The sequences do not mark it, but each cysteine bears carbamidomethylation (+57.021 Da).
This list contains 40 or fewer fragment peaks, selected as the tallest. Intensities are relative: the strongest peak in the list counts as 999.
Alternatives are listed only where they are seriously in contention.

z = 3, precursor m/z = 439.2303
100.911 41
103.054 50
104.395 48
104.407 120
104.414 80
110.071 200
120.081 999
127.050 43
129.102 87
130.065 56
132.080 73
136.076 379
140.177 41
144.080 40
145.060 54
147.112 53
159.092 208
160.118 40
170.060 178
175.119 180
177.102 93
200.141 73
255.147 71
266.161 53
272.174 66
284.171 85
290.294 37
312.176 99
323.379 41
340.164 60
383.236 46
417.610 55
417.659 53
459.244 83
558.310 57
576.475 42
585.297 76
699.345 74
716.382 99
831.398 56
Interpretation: WLGFINSDVHK (0.99)
Mods: none
Chemical formula: C62H90N16O16
Theoretical neutral mass: 1314.6721 Da
Precursor mass error: -2.3 ppm
Share of listed intensity explained: 45%
Backbone bonds with an ion: 5 of 10
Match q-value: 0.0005
Source protein: Glutathione S-transferase (gst, A0ABR4RJA4)
Location: 93-103
Organism: Bordetella bronchiseptica
Neutral mass: 1314.669 Da
Order not fixed by the main ion series: W1-I5, S7-D8
Labelled peaks: 120.081 -> Imm-F, 159.092 -> Imm-W, 110.071 -> Imm-H, 129.102 -> y1-H2O+, 284.171 -> y2+, 585.297 -> y5+, 699.345 -> y6+, 272.174 -> a2+, 147.112 -> y1+, 266.161 -> y2-H2O+, 383.236 -> y3+

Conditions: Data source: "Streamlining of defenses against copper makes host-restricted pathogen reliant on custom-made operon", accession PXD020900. The sample was obtained from Bordetella bronchiseptica. Sample conditions: material: cells; medium: Stainer-Scholte medium. The digesting enzyme was trypsin. Measurements were performed with Q Exactive as the instrument.